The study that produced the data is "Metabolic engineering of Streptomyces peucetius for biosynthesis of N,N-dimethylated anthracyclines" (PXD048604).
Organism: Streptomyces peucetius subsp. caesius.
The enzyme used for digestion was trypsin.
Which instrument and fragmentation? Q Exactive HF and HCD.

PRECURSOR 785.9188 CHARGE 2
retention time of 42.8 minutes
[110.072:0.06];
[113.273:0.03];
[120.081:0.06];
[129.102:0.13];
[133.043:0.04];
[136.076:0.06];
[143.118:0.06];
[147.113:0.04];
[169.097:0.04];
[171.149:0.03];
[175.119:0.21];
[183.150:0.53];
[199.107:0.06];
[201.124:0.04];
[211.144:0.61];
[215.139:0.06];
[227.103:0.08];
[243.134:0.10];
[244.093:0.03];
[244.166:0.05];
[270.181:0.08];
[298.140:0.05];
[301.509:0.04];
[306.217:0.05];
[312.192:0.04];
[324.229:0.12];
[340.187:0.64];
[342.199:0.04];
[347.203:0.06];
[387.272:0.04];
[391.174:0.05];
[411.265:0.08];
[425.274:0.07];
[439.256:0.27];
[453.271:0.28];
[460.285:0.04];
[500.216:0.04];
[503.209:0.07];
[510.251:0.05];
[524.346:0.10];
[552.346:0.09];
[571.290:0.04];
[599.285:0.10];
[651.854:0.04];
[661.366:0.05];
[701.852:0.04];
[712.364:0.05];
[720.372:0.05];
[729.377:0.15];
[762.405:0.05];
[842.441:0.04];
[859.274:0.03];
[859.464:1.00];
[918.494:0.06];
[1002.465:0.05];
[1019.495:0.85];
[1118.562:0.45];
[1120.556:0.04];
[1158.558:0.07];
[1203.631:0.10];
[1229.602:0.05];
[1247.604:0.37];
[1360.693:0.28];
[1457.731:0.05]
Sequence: IPLEVC[+57.0215]PTSNIATR
Reliability: 0.99
PTMs: carbamidomethylation on C6; Molecular formula: C67H115N19O22S; Calculated mass: 1569.8185 Da; Mass error: +2.9 ppm; Bond coverage: 11 of 13; Source protein: Adenosine deaminase (OGH68_26735, A0ABY6ICG8); Residues: 241-254; Taxon: Streptomyces peucetius; Neutral mass: 1569.823 Da
Assignments:
[110.072:0.06] <?>;
[113.273:0.03] <?>;
[120.081:0.06] <?>;
[129.102:0.13] <?>;
[133.043:0.04] <imm C(cam)>;
[136.076:0.06] <?>;
[143.118:0.06] <?>;
[147.113:0.04] <?>;
[169.097:0.04] <?>;
[171.149:0.03] <?>;
[175.119:0.21] <y1>;
[183.150:0.53] <a2>;
[199.107:0.06] <internal PT>;
[201.124:0.04] <?>;
[211.144:0.61] <b2>;
[215.139:0.06] <internal LE-CO>;
[227.103:0.08] <?>;
[243.134:0.10] <internal LE>;
[244.093:0.03] <?>;
[244.166:0.05] <?>;
[270.181:0.08] <?>;
[298.140:0.05] <?>;
[301.509:0.04] <?>;
[306.217:0.05] <b3-H2O>;
[312.192:0.04] <?>;
[324.229:0.12] <b3>;
[340.187:0.64] <internal PLE>;
[342.199:0.04] <?>;
[347.203:0.06] <y3>;
[387.272:0.04] <?>;
[391.174:0.05] <?>;
[411.265:0.08] <?>;
[425.274:0.07] <a4>;
[439.256:0.27] <internal PLEV>;
[453.271:0.28] <b4>;
[460.285:0.04] <y4>;
[500.216:0.04] <?>;
[503.209:0.07] <?>;
[510.251:0.05] <y9++>;
[524.346:0.10] <?>;
[552.346:0.09] <?>;
[571.290:0.04] <?>;
[599.285:0.10] <internal PLEVC[+57.0215]>;
[651.854:0.04] <?>;
[661.366:0.05] <y6>;
[701.852:0.04] <?>;
[712.364:0.05] <b6>;
[720.372:0.05] <y13-H2O++>;
[729.377:0.15] <y13++>;
[762.405:0.05] <y7>;
[842.441:0.04] <y8-NH3>;
[859.274:0.03] <?>;
[859.464:1.00] <y8>;
[918.494:0.06] <?>;
[1002.465:0.05] <y9-NH3>;
[1019.495:0.85] <y9>;
[1118.562:0.45] <y10>;
[1120.556:0.04] <?>;
[1158.558:0.07] <?>;
[1203.631:0.10] <?>;
[1229.602:0.05] <y11-H2O>;
[1247.604:0.37] <y11>;
[1360.693:0.28] <y12>;
[1457.731:0.05] <y13>